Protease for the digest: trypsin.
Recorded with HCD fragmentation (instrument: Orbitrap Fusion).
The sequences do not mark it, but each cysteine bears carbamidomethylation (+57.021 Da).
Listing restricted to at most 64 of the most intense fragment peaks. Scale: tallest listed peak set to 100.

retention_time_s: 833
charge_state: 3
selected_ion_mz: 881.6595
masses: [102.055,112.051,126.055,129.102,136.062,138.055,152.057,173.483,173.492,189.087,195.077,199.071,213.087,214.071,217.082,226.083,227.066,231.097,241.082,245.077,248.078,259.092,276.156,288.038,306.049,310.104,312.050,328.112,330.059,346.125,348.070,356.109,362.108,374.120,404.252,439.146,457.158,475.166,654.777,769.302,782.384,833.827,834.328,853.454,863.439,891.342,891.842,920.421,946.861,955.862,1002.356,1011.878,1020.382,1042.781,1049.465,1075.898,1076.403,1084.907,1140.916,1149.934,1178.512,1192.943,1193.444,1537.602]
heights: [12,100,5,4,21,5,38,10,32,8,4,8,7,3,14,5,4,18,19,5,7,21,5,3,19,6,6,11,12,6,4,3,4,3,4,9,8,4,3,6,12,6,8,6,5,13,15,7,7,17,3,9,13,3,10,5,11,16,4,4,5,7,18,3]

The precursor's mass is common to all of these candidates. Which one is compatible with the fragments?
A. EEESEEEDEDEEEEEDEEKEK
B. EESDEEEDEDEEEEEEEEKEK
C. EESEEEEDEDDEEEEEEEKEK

C fits best.

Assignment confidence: secure
Annotation:
102.055	a1+
129.102	y1-H2O+
231.097	a2+
241.082	b2-H2O+
259.092	b2+
276.156	y2+
328.112	b3-H2O+
346.125	b3+
356.109	int. EED-H2O
374.120	int. EED
404.252	y3+
457.158	b4-H2O+
475.166	b4+
769.302	y12++
833.827	y13++
834.328	y13++ isotope
891.342	y14++
891.842	y14++ isotope
920.421	y7+
946.861	y15-H2O++
955.862	y15++
1011.878	y16-NH3++
1020.382	y16++
1049.465	y8+
1075.898	y17-H2O++
1076.403	y17-H2O++ isotope
1084.907	y17++
1140.916	y18-NH3++
1178.512	y9+
1192.943	y19++
1193.444	y19++ isotope
1537.602	y12+